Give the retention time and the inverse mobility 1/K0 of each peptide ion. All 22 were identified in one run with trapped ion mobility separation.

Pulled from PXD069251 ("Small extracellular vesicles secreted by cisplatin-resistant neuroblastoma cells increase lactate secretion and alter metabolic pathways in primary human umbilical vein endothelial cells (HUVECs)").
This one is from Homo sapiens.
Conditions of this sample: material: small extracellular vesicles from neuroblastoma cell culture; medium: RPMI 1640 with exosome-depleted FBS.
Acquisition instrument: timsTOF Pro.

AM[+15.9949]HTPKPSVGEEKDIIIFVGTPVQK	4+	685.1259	31.2	0.950
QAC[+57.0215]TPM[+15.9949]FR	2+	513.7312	13.7	0.823
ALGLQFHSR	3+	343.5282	19.4	0.697
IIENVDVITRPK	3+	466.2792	24.0	0.791
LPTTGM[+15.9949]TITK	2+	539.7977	15.3	0.853
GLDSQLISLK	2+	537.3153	33.7	0.875
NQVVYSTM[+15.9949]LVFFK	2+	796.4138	43.2	1.046
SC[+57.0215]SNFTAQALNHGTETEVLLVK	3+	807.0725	35.4	1.043
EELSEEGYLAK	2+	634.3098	22.8	0.930
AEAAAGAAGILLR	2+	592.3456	31.2	0.907
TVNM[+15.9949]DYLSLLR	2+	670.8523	40.0	0.944
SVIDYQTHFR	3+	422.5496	21.8	0.759
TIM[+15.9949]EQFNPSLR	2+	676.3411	25.9	0.929
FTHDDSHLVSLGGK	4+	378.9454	17.9	0.760
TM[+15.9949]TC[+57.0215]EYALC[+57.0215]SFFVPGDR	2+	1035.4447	45.1	1.154
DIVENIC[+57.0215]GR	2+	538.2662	23.8	0.835
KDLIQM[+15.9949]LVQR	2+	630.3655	30.7	0.930
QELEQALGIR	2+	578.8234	29.9	0.889
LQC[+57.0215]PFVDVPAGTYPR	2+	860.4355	36.3	1.074
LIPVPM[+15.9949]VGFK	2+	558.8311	38.0	0.860
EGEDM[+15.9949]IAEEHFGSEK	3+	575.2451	18.3	0.833
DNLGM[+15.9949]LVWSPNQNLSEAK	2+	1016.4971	40.5	1.153